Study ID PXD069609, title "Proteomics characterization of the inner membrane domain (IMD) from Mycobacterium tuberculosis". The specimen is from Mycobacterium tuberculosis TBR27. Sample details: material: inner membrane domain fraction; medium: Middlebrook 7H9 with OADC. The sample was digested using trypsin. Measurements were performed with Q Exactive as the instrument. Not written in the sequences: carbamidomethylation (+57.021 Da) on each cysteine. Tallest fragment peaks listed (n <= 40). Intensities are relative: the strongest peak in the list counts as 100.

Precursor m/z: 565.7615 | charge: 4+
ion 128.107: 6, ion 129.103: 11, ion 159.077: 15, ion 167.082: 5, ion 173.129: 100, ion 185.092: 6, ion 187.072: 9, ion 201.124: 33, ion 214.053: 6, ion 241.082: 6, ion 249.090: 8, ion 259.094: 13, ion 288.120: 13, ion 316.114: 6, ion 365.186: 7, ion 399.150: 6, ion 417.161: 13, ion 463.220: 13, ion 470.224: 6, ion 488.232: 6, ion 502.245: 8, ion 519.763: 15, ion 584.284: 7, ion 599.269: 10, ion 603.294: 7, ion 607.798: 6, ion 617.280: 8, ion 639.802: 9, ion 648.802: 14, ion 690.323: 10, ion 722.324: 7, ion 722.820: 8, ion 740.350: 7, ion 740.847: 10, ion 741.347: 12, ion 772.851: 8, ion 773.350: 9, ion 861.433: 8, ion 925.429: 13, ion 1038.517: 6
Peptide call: TVTGEEVTM(ox)EELGGAHTHM(ox)AK
Posterior probability: 99%
Modified residues: oxidation on M9 and oxidation on M19 | Elemental formula: C92H150N26O36S2 | Monoisotopic mass: 2259.0147 Da | Precursor mass error: +0.9 ppm | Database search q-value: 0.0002 | Stretches of unproven order: T1-V2, T3-E5, G13-A15, M19-K21
Peak labels:
ion 128.107: 6 [?], ion 129.103: 11 [y1-18], ion 159.077: 15 [TG internal], ion 167.082: 5 [?], ion 173.129: 100 [a2], ion 185.092: 6 [?], ion 187.072: 9 [GE internal], ion 201.124: 33 [b2], ion 214.053: 6 [?], ion 241.082: 6 [EE-18 internal], ion 249.090: 8 [TM(ox) internal], ion 259.094: 13 [EE internal], ion 288.120: 13 [TGE internal], ion 316.114: 6 [GEE internal], ion 365.186: 7 [y3], ion 399.150: 6 [?], ion 417.161: 13 [TGEE internal], ion 463.220: 13 [y9^2+], ion 470.224: 6 [b5-18], ion 488.232: 6 [b5], ion 502.245: 8 [y4], ion 519.763: 15 [y10^2+], ion 584.284: 7 [y11^2+], ion 599.269: 10 [b6-18], ion 603.294: 7 [y5], ion 607.798: 6 [?], ion 617.280: 8 [b6], ion 639.802: 9 [y12-18^2+], ion 648.802: 14 [y12^2+], ion 690.323: 10 [y13-64^2+], ion 722.324: 7 [y13^2+], ion 722.820: 8 [y13^2+ isotope], ion 740.350: 7 [y6], ion 740.847: 10 [y14-64^2+], ion 741.347: 12 [y14-64^2+ isotope], ion 772.851: 8 [y14^2+], ion 773.350: 9 [y14^2+ isotope], ion 861.433: 8 [y9-64], ion 925.429: 13 [y9], ion 1038.517: 6 [y10]